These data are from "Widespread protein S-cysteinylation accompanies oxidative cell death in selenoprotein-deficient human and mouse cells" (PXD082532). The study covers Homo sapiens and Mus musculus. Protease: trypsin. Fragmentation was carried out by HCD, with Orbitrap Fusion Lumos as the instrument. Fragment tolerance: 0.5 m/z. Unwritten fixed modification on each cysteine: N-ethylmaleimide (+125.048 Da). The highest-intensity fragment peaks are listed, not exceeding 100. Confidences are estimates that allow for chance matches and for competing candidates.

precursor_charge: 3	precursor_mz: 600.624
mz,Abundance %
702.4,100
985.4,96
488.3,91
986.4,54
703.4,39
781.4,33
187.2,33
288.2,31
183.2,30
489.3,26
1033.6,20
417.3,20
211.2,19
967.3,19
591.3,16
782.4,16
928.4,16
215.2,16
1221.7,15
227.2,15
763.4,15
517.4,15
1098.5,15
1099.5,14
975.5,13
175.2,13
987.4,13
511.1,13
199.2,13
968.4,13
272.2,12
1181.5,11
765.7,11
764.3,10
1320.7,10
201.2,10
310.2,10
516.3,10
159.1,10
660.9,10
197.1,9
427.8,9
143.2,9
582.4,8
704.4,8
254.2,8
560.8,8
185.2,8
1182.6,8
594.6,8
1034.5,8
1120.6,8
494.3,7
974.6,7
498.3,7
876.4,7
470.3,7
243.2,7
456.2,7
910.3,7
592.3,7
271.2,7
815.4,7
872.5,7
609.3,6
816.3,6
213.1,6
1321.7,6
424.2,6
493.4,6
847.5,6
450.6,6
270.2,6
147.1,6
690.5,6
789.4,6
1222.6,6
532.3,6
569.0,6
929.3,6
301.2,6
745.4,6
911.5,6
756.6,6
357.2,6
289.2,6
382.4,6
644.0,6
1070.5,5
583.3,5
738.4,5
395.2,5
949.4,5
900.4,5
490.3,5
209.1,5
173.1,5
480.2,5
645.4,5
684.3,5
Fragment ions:
m/z 175.2: y1
m/z 209.1: y3^2+
m/z 215.2: a2
m/z 243.2: b2
m/z 270.2: y2-H2O
m/z 271.2: y2-NH3
m/z 288.2: y2
m/z 301.2: y5^2+
m/z 357.2: b3
m/z 417.3: y3
m/z 427.8: y8-H2O^2+
m/z 470.3: y4-H2O
m/z 488.3: y4
m/z 489.3: y4 isotope
m/z 493.4: b9^2+
m/z 494.3: b4
m/z 591.3: b11-H2O^2+ or b5-H2O
m/z 609.3: b5
m/z 702.4: y6
m/z 703.4: y6 isotope
m/z 763.4: b7-H2O
m/z 781.4: b7
m/z 782.4: b7 isotope
m/z 872.5: y8
m/z 910.3: b8-H2O
m/z 928.4: b8
m/z 929.3: b8 isotope
m/z 985.4: b9
m/z 986.4: b9 isotope
m/z 1098.5: b10
m/z 1181.5: b11-H2O
m/z 1182.6: b11-H2O isotope
Assignment: (ac)-EANHDGDFGITLAELR
Chance of being right: 0.25
Neutral mass: 1798.850 Da